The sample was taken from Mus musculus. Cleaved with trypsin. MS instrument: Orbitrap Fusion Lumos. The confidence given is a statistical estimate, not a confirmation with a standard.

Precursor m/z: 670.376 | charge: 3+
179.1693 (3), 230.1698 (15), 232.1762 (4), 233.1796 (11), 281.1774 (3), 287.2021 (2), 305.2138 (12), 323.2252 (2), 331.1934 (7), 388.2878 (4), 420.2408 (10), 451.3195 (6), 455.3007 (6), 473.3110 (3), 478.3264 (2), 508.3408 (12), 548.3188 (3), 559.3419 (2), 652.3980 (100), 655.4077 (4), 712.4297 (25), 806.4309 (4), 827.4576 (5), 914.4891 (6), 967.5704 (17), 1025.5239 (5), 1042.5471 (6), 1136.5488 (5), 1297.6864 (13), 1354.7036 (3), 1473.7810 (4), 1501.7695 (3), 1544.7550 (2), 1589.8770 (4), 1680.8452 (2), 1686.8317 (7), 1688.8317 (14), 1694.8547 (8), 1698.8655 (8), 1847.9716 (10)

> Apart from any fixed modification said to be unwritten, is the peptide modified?
Yep: a TMTpro tag on the N-terminus, a TMTpro tag on K2 and a TMTpro tag on K10.

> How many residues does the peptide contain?
Number of residues: 10.

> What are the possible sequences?
* [+304.2071]-DK[+304.2071]DQSDGFGK[+304.2071]	confident

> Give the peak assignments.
{"451.32": "y1", "508.34": "y2", "655.41": "y3", "712.43": "y4", "827.46": "y5", "914.49": "y6", "1042.55": "y7", "1589.88": "y9", "420.24": "b1", "967.57": "b3", "548.32": "b4^2", "1297.69": "b6", "1354.70": "b7", "1501.77": "b8", "1025.52": "y7-17", "1473.78": "a8", "305.21": "intact tag"}